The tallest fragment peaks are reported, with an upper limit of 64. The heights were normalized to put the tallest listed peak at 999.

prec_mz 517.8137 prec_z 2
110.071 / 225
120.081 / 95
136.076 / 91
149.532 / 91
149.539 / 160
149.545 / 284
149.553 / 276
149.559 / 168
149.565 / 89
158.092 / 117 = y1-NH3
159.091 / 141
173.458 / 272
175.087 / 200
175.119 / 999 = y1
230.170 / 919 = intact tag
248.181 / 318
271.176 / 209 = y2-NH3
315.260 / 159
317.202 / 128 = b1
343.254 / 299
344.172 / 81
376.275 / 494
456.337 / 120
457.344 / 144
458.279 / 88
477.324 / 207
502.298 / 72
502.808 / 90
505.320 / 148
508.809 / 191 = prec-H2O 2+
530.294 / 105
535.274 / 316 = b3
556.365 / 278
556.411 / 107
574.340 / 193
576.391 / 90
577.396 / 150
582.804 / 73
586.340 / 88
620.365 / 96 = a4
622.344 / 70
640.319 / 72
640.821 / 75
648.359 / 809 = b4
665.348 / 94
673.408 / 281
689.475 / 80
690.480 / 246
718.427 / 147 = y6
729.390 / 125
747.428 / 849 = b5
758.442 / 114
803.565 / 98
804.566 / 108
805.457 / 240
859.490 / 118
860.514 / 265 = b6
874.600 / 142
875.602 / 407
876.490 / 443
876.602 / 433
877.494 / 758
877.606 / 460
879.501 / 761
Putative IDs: {"(tmt)-SMSIVLR": "good, 95%"}
PTMs: a TMT 6/10/11-plex tag on the N-terminus
Elemental formula: C42[13C]4H84N11[15N]O12S
Calculated monoisotopic mass: 1033.6157 Da
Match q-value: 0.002
From protein: Intermembrane lipid transfer protein VPS13A (VPS13A, Q96RL7)
Location: 496-502

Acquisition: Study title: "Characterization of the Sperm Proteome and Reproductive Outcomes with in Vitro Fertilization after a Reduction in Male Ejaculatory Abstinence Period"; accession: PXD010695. The sample comes from Homo sapiens. The sample: material: sperm from semen; clinical group: normal. The proteins underwent trypsin digestion. Instrument: Orbitrap Fusion (fragmentation by HCD).